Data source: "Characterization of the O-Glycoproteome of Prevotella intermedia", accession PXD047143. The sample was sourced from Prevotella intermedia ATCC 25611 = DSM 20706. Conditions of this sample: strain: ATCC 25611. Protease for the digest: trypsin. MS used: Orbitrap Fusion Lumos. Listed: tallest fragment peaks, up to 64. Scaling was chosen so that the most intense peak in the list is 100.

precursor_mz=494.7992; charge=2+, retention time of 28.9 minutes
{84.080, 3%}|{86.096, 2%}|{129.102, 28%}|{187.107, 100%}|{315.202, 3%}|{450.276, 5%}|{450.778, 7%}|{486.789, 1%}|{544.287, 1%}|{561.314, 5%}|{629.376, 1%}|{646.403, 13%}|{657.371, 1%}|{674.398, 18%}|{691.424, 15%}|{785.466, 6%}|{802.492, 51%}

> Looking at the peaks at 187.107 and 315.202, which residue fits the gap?
For a gap of 128.095, the match is lysine (K), with residue mass 128.095.

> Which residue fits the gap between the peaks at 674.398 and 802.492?
A gap of 128.094 fits lysine (K), residue mass 128.095.

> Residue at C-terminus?
That is alanine (A).

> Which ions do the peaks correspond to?
- imm K-NH3, 84.08
- imm L/I, 86.10
- y2, 187.11
- y3, 315.20
- b8++, 450.28
- b5-NH3, 544.29
- b5, 561.31
- a6, 646.40
- b6-NH3, 657.37
- b6, 674.40
- b7-NH3, 785.47
- b7, 802.49

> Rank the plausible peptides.
RLFSGLKPA
Match probability: 99%

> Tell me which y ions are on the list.
y2 and y3.

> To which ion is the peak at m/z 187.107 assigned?
m/z 187.107 is identified as y2, representing the last 2 residues (PA), charge 1+.

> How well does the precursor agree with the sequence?
Expected m/z 494.8006; deviation -2.7 ppm.

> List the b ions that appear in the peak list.
b5, b6, b7 and b8.